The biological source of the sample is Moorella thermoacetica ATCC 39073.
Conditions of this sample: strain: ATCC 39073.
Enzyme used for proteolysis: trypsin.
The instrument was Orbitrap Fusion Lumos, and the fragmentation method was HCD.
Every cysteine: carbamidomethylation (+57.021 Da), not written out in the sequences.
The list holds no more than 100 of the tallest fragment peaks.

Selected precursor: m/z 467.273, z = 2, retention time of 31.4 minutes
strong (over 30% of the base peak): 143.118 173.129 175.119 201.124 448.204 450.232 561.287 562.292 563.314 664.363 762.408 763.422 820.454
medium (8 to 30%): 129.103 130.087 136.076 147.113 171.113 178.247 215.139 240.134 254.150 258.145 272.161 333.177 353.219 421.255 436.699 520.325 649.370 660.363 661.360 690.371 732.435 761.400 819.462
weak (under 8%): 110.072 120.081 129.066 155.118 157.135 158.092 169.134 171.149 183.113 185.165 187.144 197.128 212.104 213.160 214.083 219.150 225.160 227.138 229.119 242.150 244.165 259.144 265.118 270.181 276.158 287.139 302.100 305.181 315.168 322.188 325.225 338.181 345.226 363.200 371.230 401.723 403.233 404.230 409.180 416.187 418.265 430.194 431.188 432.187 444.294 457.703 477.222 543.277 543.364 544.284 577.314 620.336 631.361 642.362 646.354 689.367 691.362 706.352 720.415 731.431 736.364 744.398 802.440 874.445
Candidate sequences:
* LGVTLSSTR: 0.99
Chemical formula: C39H72N12O14
Cleavages seen: 7 of 8
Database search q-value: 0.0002
Precursor neutral mass: 932.531 Da
Cleavage: one end was not made by the enzyme
Peak annotations: a2 (143.118) | y1-NH3 (158.092) | b2 (171.113) | y1 (175.119) | internal GVT-H2O (240.134) | internal GVT (258.145) | b3 (270.181) | b4-H2O (353.219) | y3 (363.200) | b4 (371.230) | y8-H2O^2+ (401.723) | y4 (450.232) | y5 (563.314) | y6-H2O (646.354) | y6 (664.363) | y8-H2O (802.440) | y8 (820.454)